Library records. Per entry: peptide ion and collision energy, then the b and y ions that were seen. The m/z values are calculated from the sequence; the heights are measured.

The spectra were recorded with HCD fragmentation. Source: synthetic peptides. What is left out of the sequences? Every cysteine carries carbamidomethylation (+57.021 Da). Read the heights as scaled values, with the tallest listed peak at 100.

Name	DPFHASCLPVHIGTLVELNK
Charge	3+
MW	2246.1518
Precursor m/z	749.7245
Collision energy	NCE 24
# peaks
m/z:1124.519; h:28; annotation:b10,
m/z:1123.647; h:8; annotation:y10,
m/z:1051.030; h:11; annotation:b19^2+,
m/z:994.009; h:33; annotation:b18^2+,
m/z:986.588; h:40; annotation:y9,
m/z:944.509; h:45; annotation:y17^2+,
m/z:937.467; h:50; annotation:b17^2+,
m/z:928.398; h:21; annotation:b8,
m/z:875.980; h:94; annotation:y16^2+,
m/z:873.504; h:88; annotation:y8,
m/z:872.946; h:15; annotation:b16^2+,
m/z:840.461; h:41; annotation:y15^2+,
m/z:823.411; h:14; annotation:b15^2+,
m/z:796.945; h:13; annotation:y14^2+,
m/z:716.346; h:17; annotation:b13^2+,
m/z:687.835; h:60; annotation:b12^2+,
m/z:660.388; h:23; annotation:y12^2+,
m/z:655.283; h:9; annotation:b6,
m/z:631.293; h:100; annotation:b11^2+,
m/z:602.351; h:12; annotation:y5,
m/z:568.251; h:16; annotation:b5,
m/z:562.327; h:64; annotation:y10^2+,
m/z:513.229; h:12; annotation:b9^2+,
m/z:503.282; h:11; annotation:y4,
m/z:497.214; h:28; annotation:b4,
m/z:464.703; h:8; annotation:b8^2+,
m/z:374.240; h:21; annotation:y3,
m/z:360.155; h:12; annotation:b3,
m/z:261.156; h:29; annotation:y2,
m/z:213.087; h:11; annotation:b2,
m/z:147.113; h:25; annotation:y1

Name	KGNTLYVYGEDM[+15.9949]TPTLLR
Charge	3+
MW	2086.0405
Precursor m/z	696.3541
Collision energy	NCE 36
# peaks
m/z:1311.625; h:2; annotation:y11,
m/z:1240.584; h:4; annotation:b11,
m/z:1148.562; h:6; annotation:y10,
m/z:1125.557; h:2; annotation:b10,
m/z:1091.540; h:2; annotation:y9,
m/z:996.515; h:5; annotation:b9,
m/z:962.498; h:6; annotation:y8,
m/z:939.493; h:9; annotation:b8,
m/z:847.471; h:7; annotation:y7,
m/z:776.430; h:34; annotation:b7,
m/z:700.435; h:25; annotation:y6,
m/z:677.362; h:29; annotation:b6,
m/z:599.388; h:100; annotation:y5,
m/z:514.298; h:18; annotation:b5,
m/z:502.335; h:17; annotation:y4,
m/z:401.287; h:9; annotation:y3,
m/z:401.214; h:4; annotation:b4,
m/z:350.721; h:1; annotation:y6^2+,
m/z:300.197; h:12; annotation:y5^2+,
m/z:300.167; h:2; annotation:b3,
m/z:288.203; h:11; annotation:y2,
m/z:186.124; h:2; annotation:b2,
m/z:175.119; h:26; annotation:y1

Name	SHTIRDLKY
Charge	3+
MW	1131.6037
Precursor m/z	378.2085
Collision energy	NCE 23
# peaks
m/z:823.442; h:7; annotation:b7,
m/z:710.358; h:7; annotation:b6,
m/z:538.287; h:1; annotation:y4,
m/z:523.293; h:13; annotation:y8^2+,
m/z:476.272; h:47; annotation:b8^2+,
m/z:454.764; h:100; annotation:y7^2+,
m/z:423.260; h:10; annotation:y3,
m/z:412.225; h:12; annotation:b7^2+,
m/z:404.240; h:7; annotation:y6^2+,
m/z:355.683; h:24; annotation:b6^2+,
m/z:326.146; h:6; annotation:b3,
m/z:310.176; h:3; annotation:y2,
m/z:298.169; h:3; annotation:b5^2+,
m/z:225.098; h:64; annotation:b2,
m/z:182.081; h:40; annotation:y1

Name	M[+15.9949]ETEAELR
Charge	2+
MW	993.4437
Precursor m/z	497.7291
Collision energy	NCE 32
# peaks
m/z:847.416; h:20; annotation:y7,
m/z:718.373; h:100; annotation:y6,
m/z:617.325; h:52; annotation:y5,
m/z:507.176; h:1; annotation:b4,
m/z:488.283; h:50; annotation:y4,
m/z:417.246; h:19; annotation:y3,
m/z:378.133; h:6; annotation:b3,
m/z:359.690; h:2; annotation:y6^2+,
m/z:288.203; h:32; annotation:y2,
m/z:277.085; h:34; annotation:b2,
m/z:175.119; h:22; annotation:y1

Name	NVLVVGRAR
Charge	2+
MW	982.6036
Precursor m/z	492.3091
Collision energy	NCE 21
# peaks
m/z:809.499; h:73; annotation:b8,
m/z:770.500; h:78; annotation:y7,
m/z:657.415; h:64; annotation:y6,
m/z:558.347; h:68; annotation:y5,
m/z:459.279; h:52; annotation:y4,
m/z:426.271; h:31; annotation:b4,
m/z:385.753; h:100; annotation:y7^2+,
m/z:327.203; h:61; annotation:b3,
m/z:214.119; h:89; annotation:b2,
m/z:175.119; h:35; annotation:y1

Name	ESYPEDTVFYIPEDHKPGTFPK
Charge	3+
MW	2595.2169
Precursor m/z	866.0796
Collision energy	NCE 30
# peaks
m/z:1528.779; h:9; annotation:y13,
m/z:1365.716; h:17; annotation:y12,
m/z:1252.632; h:100; annotation:y11,
m/z:1109.047; h:53; annotation:y19^2+,
m/z:1060.520; h:17; annotation:y18^2+,
m/z:1026.537; h:11; annotation:y9,
m/z:995.999; h:16; annotation:y17^2+,
m/z:938.486; h:14; annotation:y16^2+,
m/z:911.510; h:24; annotation:y8,
m/z:887.962; h:9; annotation:y15^2+,
m/z:838.428; h:49; annotation:y14^2+,
m/z:774.451; h:10; annotation:y7,
m/z:683.362; h:14; annotation:y12^2+,
m/z:646.356; h:66; annotation:y6,
m/z:626.820; h:100; annotation:y11^2+,
m/z:456.259; h:18; annotation:y8^2+,
m/z:391.234; h:8; annotation:y3,
m/z:244.166; h:39; annotation:y2,
m/z:217.082; h:33; annotation:b2,
m/z:147.113; h:11; annotation:y1

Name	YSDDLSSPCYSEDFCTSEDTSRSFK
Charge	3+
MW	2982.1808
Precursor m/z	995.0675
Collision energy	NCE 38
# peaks
m/z:1795.744; h:19; annotation:y15,
m/z:1579.669; h:37; annotation:y13,
m/z:1464.642; h:48; annotation:y12,
m/z:1317.574; h:46; annotation:y11,
m/z:1157.543; h:52; annotation:y10,
m/z:1108.449; h:36; annotation:y18^2+,
m/z:1056.496; h:52; annotation:y9,
m/z:969.464; h:24; annotation:y8,
m/z:840.421; h:48; annotation:y7,
m/z:732.825; h:11; annotation:y12^2+,
m/z:725.394; h:100; annotation:y6,
m/z:624.346; h:20; annotation:y5,
m/z:481.157; h:56; annotation:b4,
m/z:381.213; h:15; annotation:y3,
m/z:366.130; h:21; annotation:b3,
m/z:251.103; h:64; annotation:b2,
m/z:147.113; h:16; annotation:y1

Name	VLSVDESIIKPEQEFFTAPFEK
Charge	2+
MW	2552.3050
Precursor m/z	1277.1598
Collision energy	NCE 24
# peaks
m/z:1963.006; h:6; annotation:b17,
m/z:1910.990; h:4; annotation:y16,
m/z:1861.958; h:5; annotation:b16,
m/z:1714.890; h:4; annotation:b15,
m/z:1710.874; h:16; annotation:y14,
m/z:1597.790; h:32; annotation:y13,
m/z:1567.821; h:5; annotation:b14,
m/z:1469.695; h:100; annotation:y12,
m/z:1171.083; h:15; annotation:y20^2+,
m/z:1084.625; h:11; annotation:b10,
m/z:1020.520; h:22; annotation:y17^2+,
m/z:986.498; h:6; annotation:y8,
m/z:956.530; h:31; annotation:b9,
m/z:955.999; h:8; annotation:y16^2+,
m/z:843.446; h:17; annotation:b8,
m/z:839.430; h:12; annotation:y7,
m/z:730.362; h:9; annotation:b7,
m/z:692.361; h:12; annotation:y6,
m/z:643.330; h:6; annotation:b6,
m/z:591.314; h:20; annotation:y5,
m/z:520.277; h:92; annotation:y4,
m/z:276.155; h:4; annotation:y2

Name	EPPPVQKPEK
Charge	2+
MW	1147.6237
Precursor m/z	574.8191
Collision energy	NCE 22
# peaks
m/z:922.536; h:41; annotation:y8,
m/z:825.483; h:13; annotation:y7,
m/z:629.362; h:4; annotation:y5,
m/z:510.298; h:80; annotation:y9^2+,
m/z:501.303; h:4; annotation:y4,
m/z:461.771; h:100; annotation:y8^2+,
m/z:373.208; h:5; annotation:y3,
m/z:324.155; h:2; annotation:b3,
m/z:227.103; h:17; annotation:b2,
m/z:147.113; h:3; annotation:y1

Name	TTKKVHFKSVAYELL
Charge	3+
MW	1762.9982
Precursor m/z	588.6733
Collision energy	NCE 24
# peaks
m/z:842.488; h:1; annotation:b7,
m/z:816.959; h:43; annotation:b14^2+,
m/z:781.459; h:1; annotation:y13^2+,
m/z:760.417; h:100; annotation:b13^2+,
m/z:695.896; h:11; annotation:b12^2+,
m/z:695.420; h:1; annotation:b6,
m/z:614.364; h:6; annotation:b11^2+,
m/z:578.846; h:2; annotation:b10^2+,
m/z:558.361; h:2; annotation:b5,
m/z:459.293; h:1; annotation:b4,
m/z:421.748; h:1; annotation:b7^2+,
m/z:374.229; h:1; annotation:y3,
m/z:348.214; h:1; annotation:b6^2+,
m/z:331.198; h:1; annotation:b3,
m/z:245.186; h:20; annotation:y2,
m/z:203.103; h:1; annotation:b2,
m/z:132.102; h:18; annotation:y1

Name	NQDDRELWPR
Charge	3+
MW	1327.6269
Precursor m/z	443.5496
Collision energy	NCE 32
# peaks
m/z:700.378; h:6; annotation:y5,
m/z:607.799; h:21; annotation:y9^2+,
m/z:571.335; h:10; annotation:y4,
m/z:543.770; h:75; annotation:y8^2+,
m/z:486.257; h:74; annotation:y7^2+,
m/z:458.251; h:48; annotation:y3,
m/z:428.743; h:33; annotation:y6^2+,
m/z:315.136; h:2; annotation:b5^2+,
m/z:272.172; h:100; annotation:y2,
m/z:243.109; h:4; annotation:b2,
m/z:229.629; h:3; annotation:y3^2+,
m/z:175.119; h:50; annotation:y1,
m/z:136.589; h:6; annotation:y2^2+

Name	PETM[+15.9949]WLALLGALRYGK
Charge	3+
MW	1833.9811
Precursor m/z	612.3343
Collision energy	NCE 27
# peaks
m/z:1199.613; h:1; annotation:b11,
m/z:1174.731; h:1; annotation:y11,
m/z:1128.576; h:1; annotation:b10,
m/z:1071.554; h:1; annotation:b9,
m/z:1061.647; h:7; annotation:y10,
m/z:990.609; h:8; annotation:y9,
m/z:958.470; h:34; annotation:b8,
m/z:877.525; h:32; annotation:y8,
m/z:869.471; h:19; annotation:y15^2+,
m/z:845.386; h:47; annotation:b7,
m/z:844.945; h:2; annotation:b15^2+,
m/z:816.434; h:2; annotation:b14^2+,
m/z:804.950; h:47; annotation:y14^2+,
m/z:774.349; h:12; annotation:b6,
m/z:764.441; h:100; annotation:y7,
m/z:754.426; h:6; annotation:y13^2+,
m/z:734.903; h:4; annotation:b13^2+,
m/z:707.420; h:12; annotation:y6,
m/z:680.909; h:8; annotation:y12^2+,
m/z:661.265; h:11; annotation:b5,
m/z:636.383; h:13; annotation:y5,
m/z:587.869; h:6; annotation:y11^2+,
m/z:531.327; h:6; annotation:y10^2+,
m/z:523.299; h:5; annotation:y4,
m/z:495.808; h:12; annotation:y9^2+,
m/z:475.186; h:4; annotation:b4,
m/z:439.266; h:27; annotation:y8^2+,
m/z:382.724; h:15; annotation:y7^2+,
m/z:367.198; h:4; annotation:y3,
m/z:354.214; h:3; annotation:y6^2+,
m/z:328.150; h:4; annotation:b3,
m/z:318.695; h:1; annotation:y5^2+,
m/z:227.103; h:15; annotation:b2,
m/z:204.134; h:2; annotation:y2,
m/z:147.113; h:3; annotation:y1

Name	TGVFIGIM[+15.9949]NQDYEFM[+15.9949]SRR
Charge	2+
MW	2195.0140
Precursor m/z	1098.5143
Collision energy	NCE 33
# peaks
m/z:1004.462; h:65; annotation:y7,
m/z:688.403; h:45; annotation:b7,
m/z:575.319; h:31; annotation:b6,
m/z:518.297; h:43; annotation:b5,
m/z:418.252; h:26; annotation:y3,
m/z:405.213; h:66; annotation:b4,
m/z:258.145; h:100; annotation:b3,
m/z:175.119; h:93; annotation:y1,
m/z:159.076; h:38; annotation:b2

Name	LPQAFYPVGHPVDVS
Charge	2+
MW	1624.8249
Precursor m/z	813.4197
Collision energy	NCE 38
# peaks
m/z:1415.695; h:2; annotation:y13,
m/z:1287.637; h:14; annotation:y12,
m/z:1216.600; h:10; annotation:y11,
m/z:1110.573; h:3; annotation:b10,
m/z:1069.531; h:24; annotation:y10,
m/z:973.514; h:4; annotation:b9,
m/z:906.468; h:54; annotation:y9,
m/z:809.415; h:6; annotation:y8,
m/z:720.372; h:14; annotation:b6,
m/z:711.364; h:5; annotation:b13^2+,
m/z:710.347; h:26; annotation:y7,
m/z:653.325; h:18; annotation:y6,
m/z:557.308; h:18; annotation:b5,
m/z:555.790; h:3; annotation:b10^2+,
m/z:516.266; h:100; annotation:y5,
m/z:419.214; h:6; annotation:y4,
m/z:410.240; h:68; annotation:b4,
m/z:339.203; h:45; annotation:b3,
m/z:320.145; h:8; annotation:y3,
m/z:211.144; h:55; annotation:b2,
m/z:205.118; h:9; annotation:y2,
m/z:106.050; h:2; annotation:y1